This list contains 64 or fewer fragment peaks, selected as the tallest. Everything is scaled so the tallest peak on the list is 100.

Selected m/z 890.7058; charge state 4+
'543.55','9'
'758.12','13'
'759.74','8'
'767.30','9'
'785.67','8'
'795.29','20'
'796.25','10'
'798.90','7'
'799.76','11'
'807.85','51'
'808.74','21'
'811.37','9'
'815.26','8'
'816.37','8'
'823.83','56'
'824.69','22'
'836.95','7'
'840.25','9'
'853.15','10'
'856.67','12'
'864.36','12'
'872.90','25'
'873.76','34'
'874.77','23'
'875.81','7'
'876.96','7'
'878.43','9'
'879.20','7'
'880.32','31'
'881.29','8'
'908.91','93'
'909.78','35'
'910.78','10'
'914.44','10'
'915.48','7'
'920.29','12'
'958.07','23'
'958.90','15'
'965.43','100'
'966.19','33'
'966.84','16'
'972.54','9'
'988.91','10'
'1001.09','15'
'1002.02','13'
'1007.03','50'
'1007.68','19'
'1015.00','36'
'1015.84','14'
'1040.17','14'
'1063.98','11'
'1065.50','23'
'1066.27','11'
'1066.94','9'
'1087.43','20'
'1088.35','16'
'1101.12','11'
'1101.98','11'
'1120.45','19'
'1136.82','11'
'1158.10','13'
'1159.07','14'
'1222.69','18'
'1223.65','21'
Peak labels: {"b(17)^2": 872.90, "y(17)^2": 908.91, "b(19)^2": 958.07, "y(18)^2": 965.43, "y(8)": 972.54, "y(19)^2": 1015.00, "y(9)": 1087.43, "y(9) iso1": 1088.35}
Putative IDs:
- TTVAAVFIANEENATVLGIGADALMDAHELDFLK, probability 90%
Modifications: none
Elemental formula: C158H251N39O52S
Calculated monoisotopic mass: 3558.7916 Da
Precursor error: +0.7 ppm
Intensity explained: 27%
Measured neutral mass: 3558.794 Da
Residues the ladder does not order: T1-T15, G18-I19, G20-M25, A27-K34

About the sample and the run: The sample was prepared from Selaginella moellendorffii. Conditions of this sample: run type: fraction series; material: green tissue; extract: native protein extract, size exclusion chromatography; fraction: SEC fraction 23. Digest: trypsin. The mass spectrometer used for acquisition was Orbitrap Fusion Lumos. Expect fragment mass errors of up to 0.5 m/z.